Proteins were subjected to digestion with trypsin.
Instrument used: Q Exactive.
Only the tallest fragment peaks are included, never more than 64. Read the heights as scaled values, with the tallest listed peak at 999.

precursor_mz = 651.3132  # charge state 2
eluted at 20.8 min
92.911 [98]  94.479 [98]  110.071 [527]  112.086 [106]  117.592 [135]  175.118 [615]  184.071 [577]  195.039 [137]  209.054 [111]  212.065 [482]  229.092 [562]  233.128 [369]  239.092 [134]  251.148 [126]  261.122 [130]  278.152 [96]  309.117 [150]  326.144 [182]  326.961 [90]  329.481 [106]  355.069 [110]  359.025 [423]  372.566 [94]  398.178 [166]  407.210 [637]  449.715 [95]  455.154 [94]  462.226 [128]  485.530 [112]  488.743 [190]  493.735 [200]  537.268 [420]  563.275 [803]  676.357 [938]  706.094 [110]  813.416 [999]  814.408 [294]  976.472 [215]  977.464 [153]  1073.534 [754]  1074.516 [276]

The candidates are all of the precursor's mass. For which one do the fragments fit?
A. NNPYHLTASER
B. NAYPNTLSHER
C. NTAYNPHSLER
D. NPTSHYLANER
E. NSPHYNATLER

A, NNPYHLTASER. The number of matched b and y ions is 12 for A, 1 for B, 1 for C, 1 for D and 1 for E.

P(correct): 99%
Matched peaks: 110.07: immonium H, 112.09: immonium R-NH3, 175.12: y_1, 212.07: b_2-NH3, 229.09: b_2, 233.13: int. PY-CO, 251.15: int. HL, 261.12: int. PY, 309.12: b_3-NH3, 326.14: b_3, 398.18: int. PYH, 407.21: y_7^2, 462.23: y_4, 488.74: y_8^2, 537.27: y_9^2, 563.28: y_5, 676.36: y_6, 813.42: y_7, 976.47: y_8, 1073.53: y_9